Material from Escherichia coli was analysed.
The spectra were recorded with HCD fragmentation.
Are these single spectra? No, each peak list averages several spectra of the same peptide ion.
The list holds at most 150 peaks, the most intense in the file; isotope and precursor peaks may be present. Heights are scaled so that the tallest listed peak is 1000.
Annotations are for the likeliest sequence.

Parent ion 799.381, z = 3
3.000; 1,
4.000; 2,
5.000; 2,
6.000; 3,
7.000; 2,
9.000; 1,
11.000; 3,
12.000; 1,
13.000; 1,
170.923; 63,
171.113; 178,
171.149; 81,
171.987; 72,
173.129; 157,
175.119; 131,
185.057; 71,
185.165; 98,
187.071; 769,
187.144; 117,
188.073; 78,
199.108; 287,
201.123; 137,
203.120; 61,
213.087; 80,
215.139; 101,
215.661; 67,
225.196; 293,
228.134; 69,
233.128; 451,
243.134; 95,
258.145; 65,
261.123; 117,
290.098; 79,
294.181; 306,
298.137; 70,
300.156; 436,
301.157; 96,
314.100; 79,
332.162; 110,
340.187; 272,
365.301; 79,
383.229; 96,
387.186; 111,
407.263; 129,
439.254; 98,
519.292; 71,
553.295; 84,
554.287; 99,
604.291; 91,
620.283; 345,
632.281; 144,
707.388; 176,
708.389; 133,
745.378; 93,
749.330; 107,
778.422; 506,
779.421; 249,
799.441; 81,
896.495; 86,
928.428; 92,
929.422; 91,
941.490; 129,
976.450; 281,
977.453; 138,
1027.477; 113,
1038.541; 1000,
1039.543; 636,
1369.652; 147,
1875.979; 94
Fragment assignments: y9+ 1038.541, b2+ 187.071, y9+ 13C 1039.543, y7+ 778.422, internal PY-CO 233.128, b3+ 300.156, y2+ 294.181, internal PEL 340.187, y7+ 13C 779.421, y6+ 707.388, internal LS-CO 173.129, y12+ 1369.652, internal PYAGGW 632.281, internal LS 201.123, y6+ 13C 708.389, y8+ 941.490, y3+ 407.263, internal PY 261.123, b10+ 1027.477, b4+ 387.186, internal PYA 332.162, internal EL-CO 215.139, internal PELVN[Deamidated] 554.287, internal PELV 439.254, b3+ 13C 301.157, internal EL 243.134, b9+ 928.428, b9+ 13C 929.422, internal SDS 290.098, b2+ 13C 188.073
Best candidate: DALSDSPELVN[Deamidated]SEPYAGGWIFK
Match confidence: confident
PTMs: deamidation on N11
Calculated monoisotopic mass: 2395.1220 Da
Protein: Glycine cleavage system H protein (gcvH, P0A6T9)
Protein positions: 83-104
Residues the ladder does not order: D1-A2, D5-L9, N11-E13, G17-W19, F21-K22